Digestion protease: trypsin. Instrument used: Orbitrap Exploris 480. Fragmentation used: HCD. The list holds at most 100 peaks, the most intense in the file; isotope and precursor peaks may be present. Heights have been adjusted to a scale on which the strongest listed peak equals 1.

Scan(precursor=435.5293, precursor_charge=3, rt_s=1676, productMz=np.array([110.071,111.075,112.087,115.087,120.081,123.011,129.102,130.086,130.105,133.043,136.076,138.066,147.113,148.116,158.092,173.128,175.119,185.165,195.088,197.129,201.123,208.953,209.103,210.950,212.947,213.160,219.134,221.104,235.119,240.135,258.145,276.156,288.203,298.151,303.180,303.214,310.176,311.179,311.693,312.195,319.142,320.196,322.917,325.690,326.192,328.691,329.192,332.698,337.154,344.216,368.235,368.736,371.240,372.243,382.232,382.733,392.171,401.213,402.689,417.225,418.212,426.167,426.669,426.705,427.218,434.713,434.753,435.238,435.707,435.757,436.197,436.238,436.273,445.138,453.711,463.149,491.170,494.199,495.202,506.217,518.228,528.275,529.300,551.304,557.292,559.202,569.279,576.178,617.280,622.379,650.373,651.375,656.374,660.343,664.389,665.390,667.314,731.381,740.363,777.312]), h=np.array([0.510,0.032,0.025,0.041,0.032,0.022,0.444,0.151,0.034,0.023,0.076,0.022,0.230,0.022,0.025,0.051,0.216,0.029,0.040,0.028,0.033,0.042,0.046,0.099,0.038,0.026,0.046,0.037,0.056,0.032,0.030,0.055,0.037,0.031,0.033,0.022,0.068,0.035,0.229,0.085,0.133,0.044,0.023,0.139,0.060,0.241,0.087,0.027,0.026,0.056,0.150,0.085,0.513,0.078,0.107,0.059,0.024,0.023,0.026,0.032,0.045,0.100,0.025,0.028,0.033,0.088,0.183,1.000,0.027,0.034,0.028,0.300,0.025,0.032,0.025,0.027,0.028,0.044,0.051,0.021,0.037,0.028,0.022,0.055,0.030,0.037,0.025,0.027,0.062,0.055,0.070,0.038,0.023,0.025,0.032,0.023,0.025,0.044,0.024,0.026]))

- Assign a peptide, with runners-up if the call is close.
  * VGHPHC[+57.0215]PQC[+57.0215]GR, probability 99%

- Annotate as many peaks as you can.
  immonium H 110.071
immonium H 13C 111.075
immonium R-NH3 112.087
a2 129.102
a2 13C 130.105
immonium C(cam) 133.043
y1-NH3 158.092
y1 175.119
y3 392.171
y8^2+ 506.217
y5 617.280
y6 777.312

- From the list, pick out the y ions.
  y1, y3, y5, y6 and y8.